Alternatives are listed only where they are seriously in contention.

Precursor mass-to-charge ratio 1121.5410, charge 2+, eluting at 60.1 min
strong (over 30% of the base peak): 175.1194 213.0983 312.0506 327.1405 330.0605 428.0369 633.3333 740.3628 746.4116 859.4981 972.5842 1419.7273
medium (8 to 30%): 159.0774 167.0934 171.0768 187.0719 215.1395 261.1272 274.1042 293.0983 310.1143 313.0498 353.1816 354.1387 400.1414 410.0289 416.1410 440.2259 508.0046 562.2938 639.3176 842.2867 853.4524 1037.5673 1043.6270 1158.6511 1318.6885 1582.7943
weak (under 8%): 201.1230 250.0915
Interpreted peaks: int(TG) at 159.0774 | y1 at 175.1194 | int(GE) at 187.0719 | b2 at 215.1395 | int(TGD) at 274.1042 | y6 at 562.2938 | y7 at 633.3333 | y8 at 746.4116 | y9 at 859.4981 | y10 at 972.5842 | y11 at 1043.6270 | y12 at 1158.6511 | y13 at 1318.6885 | y14 at 1419.7273 | y15 at 1582.7943
Shortlist:
  LTGDSGEYTC[+57.0215]DALIIATGASAR (very high)
Elemental formula: C93H152N26O36S; Calculated mass: 2241.0583 Da; Precursor mass error: +4.1 ppm; Intensity explained: 46%; Backbone bonds with an ion: 12 of 21; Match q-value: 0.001; Precursor neutral mass: 2241.067 Da

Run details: The sample analysed here came from Klebsiella pneumoniae. Experimental condition: extract: phosphopeptide enrichment. The peptides come from proteins digested with trypsin. MS/MS acquired on TripleTOF 5600.